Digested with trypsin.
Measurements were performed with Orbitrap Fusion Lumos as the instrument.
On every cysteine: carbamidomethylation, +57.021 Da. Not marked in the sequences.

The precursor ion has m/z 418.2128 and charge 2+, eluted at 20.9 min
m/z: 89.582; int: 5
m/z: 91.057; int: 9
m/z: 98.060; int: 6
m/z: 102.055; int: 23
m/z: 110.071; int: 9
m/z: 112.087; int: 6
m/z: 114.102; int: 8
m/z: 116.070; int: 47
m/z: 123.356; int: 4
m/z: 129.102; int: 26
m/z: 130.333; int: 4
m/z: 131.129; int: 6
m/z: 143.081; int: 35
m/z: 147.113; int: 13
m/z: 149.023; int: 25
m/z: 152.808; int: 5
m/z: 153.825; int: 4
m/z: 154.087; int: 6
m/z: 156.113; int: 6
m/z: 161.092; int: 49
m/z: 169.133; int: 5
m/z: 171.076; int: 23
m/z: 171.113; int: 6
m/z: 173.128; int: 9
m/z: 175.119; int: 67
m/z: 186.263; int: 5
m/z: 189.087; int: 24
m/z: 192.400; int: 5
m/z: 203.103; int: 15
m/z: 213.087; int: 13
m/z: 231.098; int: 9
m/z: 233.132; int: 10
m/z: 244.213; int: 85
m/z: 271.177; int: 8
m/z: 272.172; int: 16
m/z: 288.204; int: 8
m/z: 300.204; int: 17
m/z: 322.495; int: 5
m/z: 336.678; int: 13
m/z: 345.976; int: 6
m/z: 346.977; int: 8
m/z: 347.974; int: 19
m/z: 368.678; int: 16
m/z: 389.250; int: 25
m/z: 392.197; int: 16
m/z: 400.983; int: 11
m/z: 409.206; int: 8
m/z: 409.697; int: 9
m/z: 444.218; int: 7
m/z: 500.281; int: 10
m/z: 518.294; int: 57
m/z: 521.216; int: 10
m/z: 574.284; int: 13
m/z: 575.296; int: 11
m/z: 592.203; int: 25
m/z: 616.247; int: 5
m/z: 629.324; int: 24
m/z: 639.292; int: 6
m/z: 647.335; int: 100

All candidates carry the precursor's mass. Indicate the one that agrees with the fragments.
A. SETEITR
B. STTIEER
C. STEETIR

Chosen: C (STEETIR). Matched b and y ions per candidate: 3 for A, 3 for B and 6 for C.

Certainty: 0.99
Fragment ions:
y1 175.12
y2 288.20
y3 389.25
y4 518.29
y5 647.34
b2 189.09
y2-NH3 271.18
y4-H2O 500.28
y5-H2O 629.32
b2-H2O 171.08
a2 161.09
parent-H2O²⁺ 409.21
parent-NH3²⁺ 409.70
internal TE-CO 203.10
internal TE-H2O 213.09
internal TE 231.10
imm. E 102.06
imm. R-NH3 112.09